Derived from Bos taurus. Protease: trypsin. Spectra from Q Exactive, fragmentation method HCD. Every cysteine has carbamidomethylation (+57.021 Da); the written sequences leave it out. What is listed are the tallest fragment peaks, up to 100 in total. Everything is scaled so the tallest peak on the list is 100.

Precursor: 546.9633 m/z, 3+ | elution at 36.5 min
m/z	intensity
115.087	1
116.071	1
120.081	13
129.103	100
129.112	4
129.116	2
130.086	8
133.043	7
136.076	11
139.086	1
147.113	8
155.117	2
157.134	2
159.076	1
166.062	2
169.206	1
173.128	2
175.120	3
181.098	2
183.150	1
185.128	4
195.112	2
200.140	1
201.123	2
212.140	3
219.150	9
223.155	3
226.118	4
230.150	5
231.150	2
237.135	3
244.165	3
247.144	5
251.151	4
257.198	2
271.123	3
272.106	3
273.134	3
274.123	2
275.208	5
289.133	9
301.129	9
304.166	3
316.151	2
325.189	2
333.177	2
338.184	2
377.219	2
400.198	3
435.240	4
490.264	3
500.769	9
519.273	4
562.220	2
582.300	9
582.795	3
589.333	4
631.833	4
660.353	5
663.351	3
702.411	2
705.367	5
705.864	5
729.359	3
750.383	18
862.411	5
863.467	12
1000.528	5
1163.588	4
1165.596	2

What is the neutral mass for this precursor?
Applying (m/z − 1.00728) × 3 yields 1637.868 Da.

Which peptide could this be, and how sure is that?
TKFVYHLSDLCKK, probability 0.99

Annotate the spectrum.
y1-H2O 129.10 | y6 750.38 | imm. F 120.08 | y7 863.47 | imm. Y 136.08 | y8^2 500.77 | y9^2 582.30 | y1 147.11 | y1-NH3 130.09 | imm. C(cam) 133.04 | y11^2+i 705.86 | y2 275.21 | y11^2 705.37 | b2 230.15 | y8 1000.53 | y9 1163.59 | y3 435.24 | y10^2 631.83 | y5 663.35 | internal VYH 400.20 | b2-H2O 212.14 | internal HLS 338.18 | internal LSD 316.15 | y2-H2O 257.20 | b3 377.22

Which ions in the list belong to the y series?
y1, y2, y3, y5, y6, y7, y8, y9, y10 and y11.

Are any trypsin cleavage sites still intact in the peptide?
Uncut after K2 and K12; total 2.